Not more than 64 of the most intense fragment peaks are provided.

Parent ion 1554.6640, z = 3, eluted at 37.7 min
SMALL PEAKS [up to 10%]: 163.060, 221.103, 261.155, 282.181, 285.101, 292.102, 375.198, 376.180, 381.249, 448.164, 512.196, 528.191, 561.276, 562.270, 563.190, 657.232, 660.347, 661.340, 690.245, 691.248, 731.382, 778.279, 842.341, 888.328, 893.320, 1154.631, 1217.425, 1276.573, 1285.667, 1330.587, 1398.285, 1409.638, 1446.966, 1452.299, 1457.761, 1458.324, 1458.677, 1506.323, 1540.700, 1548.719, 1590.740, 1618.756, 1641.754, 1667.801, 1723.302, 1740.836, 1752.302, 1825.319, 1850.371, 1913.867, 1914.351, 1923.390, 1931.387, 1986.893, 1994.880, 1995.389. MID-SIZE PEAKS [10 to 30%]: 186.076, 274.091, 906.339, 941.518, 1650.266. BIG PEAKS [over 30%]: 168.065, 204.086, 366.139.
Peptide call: M(ox)HYDQSQPPYYNVTAMNVPIAVWNGGK, glycosylated (about 1566 Da of glycan, composition uncertain) (90%)
What each peak is: 261.16 = y3, 375.20 = y4, 561.28 = y5, 660.35 = y6, 731.38 = y7, 941.52 = y9, 1154.63 = y11, 1285.67 = y12, 1457.76 = y14, 285.10 = b2, 448.16 = b3, 563.19 = b4, 691.25 = b5, 778.28 = b6, 906.34 = b7, 221.10 = b2-CH4SO, 842.34 = b7-CH4SO, 888.33 = b7-H2O, 1409.64 = b24-H2O^2+, 168.07 = oxonium HexNAc-2H2O, 186.08 = oxonium HexNAc-H2O, 204.09 = oxonium HexNAc, 366.14 = oxonium HexHexNAc, 512.20 = oxonium HexHexNAcFuc, 528.19 = oxonium Hex2HexNAc, 1548.72 = Y0^2+, 1650.27 = Y1^2+, 1994.88 = Y5^2+, 282.18 = internal PIA, 381.25 = internal VPIA, 1995.39 = Y5^2+ isotope

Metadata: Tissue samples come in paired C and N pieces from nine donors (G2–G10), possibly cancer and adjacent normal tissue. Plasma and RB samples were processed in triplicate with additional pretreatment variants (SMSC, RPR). The digesting enzyme was trypsin. Tandem mass spectra were obtained by HCD.